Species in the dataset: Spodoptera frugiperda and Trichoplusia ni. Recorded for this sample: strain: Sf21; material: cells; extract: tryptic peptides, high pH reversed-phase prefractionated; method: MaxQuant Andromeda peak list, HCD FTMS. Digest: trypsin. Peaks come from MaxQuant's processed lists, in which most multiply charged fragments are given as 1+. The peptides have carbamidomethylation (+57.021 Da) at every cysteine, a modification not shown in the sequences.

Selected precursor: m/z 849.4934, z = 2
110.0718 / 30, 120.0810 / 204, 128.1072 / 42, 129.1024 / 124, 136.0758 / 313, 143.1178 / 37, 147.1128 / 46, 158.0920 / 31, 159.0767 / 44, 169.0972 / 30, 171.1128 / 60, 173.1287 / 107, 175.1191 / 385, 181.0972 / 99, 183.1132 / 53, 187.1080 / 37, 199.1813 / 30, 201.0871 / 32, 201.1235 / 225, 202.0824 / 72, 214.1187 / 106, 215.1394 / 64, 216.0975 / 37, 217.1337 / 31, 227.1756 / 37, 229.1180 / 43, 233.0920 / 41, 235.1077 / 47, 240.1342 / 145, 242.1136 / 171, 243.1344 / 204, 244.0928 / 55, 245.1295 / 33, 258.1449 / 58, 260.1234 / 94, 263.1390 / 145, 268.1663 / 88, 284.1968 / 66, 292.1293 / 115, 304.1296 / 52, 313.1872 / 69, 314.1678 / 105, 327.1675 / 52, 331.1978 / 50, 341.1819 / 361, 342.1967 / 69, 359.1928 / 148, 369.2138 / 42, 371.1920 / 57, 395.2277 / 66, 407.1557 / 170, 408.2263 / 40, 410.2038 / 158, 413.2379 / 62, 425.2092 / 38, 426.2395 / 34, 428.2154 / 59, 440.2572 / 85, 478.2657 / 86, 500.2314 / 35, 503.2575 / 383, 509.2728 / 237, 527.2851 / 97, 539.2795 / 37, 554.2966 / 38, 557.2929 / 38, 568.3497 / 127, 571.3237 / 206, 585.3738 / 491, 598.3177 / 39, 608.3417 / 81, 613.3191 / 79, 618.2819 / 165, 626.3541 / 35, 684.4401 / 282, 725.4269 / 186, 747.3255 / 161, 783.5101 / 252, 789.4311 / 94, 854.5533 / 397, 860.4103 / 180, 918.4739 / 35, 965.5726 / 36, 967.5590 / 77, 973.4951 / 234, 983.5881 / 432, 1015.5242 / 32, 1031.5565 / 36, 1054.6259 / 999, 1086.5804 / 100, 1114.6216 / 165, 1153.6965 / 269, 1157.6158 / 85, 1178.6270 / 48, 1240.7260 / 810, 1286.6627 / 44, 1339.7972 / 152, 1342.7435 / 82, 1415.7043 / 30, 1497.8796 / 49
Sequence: VTGTVSVAEAVVPSLLR - 0.99
Calculated mass: 1696.9723 Da | Explained intensity: 52% | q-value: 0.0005
Labelled peaks:
m/z 175.1191: y(1)
m/z 585.3738: y(5)
m/z 684.4401: y(6)
m/z 783.5101: y(7)
m/z 854.5533: y(8)
m/z 983.5881: y(9)
m/z 1054.6259: y(10)
m/z 1153.6965: y(11)
m/z 1240.7260: y(12)
m/z 1339.7972: y(13)
m/z 201.1235: b(2)
m/z 258.1449: b(3)
m/z 359.1928: b(4)
m/z 158.0920: y(1)-NH3
m/z 568.3497: y(5)-NH3
m/z 965.5726: y(9)-H2O
m/z 183.1132: b(2)-H2O
m/z 240.1342: b(3)-H2O
m/z 341.1819: b(4)-H2O
m/z 527.2851: b(6)-H2O
m/z 626.3541: b(7)-H2O
m/z 173.1287: a(2)
m/z 331.1978: a(4)
m/z 143.1178: int VA-CO
m/z 159.0767: int TG
m/z 169.0972: int VS-H2O
m/z 171.1128: int VA
m/z 187.1080: int VS
m/z 199.1813: int LL-CO
m/z 201.0871: int AE
m/z 227.1756: int LL
m/z 242.1136: int TGT-H2O
m/z 260.1234: int TGT
m/z 371.1920: int VAEA